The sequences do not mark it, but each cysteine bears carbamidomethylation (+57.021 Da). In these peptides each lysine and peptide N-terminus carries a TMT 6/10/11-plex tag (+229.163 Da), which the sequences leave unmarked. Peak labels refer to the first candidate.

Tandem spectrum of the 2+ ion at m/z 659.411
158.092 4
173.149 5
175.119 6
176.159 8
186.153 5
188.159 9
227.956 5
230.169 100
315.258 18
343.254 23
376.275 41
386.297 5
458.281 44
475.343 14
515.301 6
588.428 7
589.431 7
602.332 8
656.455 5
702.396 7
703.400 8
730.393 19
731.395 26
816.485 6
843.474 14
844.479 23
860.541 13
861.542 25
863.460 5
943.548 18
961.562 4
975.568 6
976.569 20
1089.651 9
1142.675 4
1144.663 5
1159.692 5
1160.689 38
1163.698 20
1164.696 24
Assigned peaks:
- 230.169: intact tag
- 458.281: b2
- 376.275: y1
- 343.254: b1
- 730.393: b5
- 315.258: a1
- 843.474: b6
- 475.343: y2
- 860.541: y6
- 602.332: b4
- 588.428: y3
- 702.396: a5
- 975.568: y7
- 515.301: b3
What it could be:
* LDGSQLVK 99%
PTMs: only the fixed ones; Molecular formula: C53[13C]8H106N12[15N]2O17; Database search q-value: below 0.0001; Stretches of unproven order: none

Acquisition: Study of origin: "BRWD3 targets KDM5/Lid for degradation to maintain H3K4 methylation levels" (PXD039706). Species of origin: Drosophila melanogaster. Recorded for this sample: material: embryos; time: 18-24 h after egg laying; extract: anti-HA immunoprecipitation; mixed conditions: BRWD3-HA IP and Oregon-R control IP, 3 replicates each. The peptides result from digestion with trypsin. Note that the data were acquired on Orbitrap Fusion with HCD fragmentation.